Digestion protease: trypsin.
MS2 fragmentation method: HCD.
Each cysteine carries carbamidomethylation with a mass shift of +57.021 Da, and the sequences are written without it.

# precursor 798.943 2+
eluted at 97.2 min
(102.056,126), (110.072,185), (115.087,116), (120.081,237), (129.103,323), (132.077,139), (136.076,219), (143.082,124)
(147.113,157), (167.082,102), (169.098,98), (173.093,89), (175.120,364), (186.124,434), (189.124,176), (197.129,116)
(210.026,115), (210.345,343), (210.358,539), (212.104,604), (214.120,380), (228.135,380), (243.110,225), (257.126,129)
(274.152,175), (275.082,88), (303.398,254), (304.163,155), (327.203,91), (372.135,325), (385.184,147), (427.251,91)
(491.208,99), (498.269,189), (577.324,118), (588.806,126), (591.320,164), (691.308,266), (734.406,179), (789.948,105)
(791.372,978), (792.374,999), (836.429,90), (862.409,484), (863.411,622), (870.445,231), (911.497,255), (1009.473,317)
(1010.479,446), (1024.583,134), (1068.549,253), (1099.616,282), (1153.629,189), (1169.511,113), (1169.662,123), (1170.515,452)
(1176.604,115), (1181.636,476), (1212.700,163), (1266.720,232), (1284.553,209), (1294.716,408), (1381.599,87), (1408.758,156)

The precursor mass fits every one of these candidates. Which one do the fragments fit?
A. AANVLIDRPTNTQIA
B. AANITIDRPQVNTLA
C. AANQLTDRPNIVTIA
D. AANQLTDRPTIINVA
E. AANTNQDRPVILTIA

Answer: D

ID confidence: 99%
Matched peaks: [(115.09, "a(2)+"), (143.08, "b(2)+"), (189.12, "y(2)+"), (257.13, "b(3)+"), (385.18, "b(4)+"), (498.27, "b(5)+"), (591.32, "b(11)++"), (870.45, "b(8)+"), (1068.55, "b(10)+"), (1099.62, "y(10)+"), (1181.64, "b(11)+"), (1212.70, "y(11)+"), (1266.72, "a(12)+"), (1294.72, "b(12)+"), (1408.76, "b(13)+")]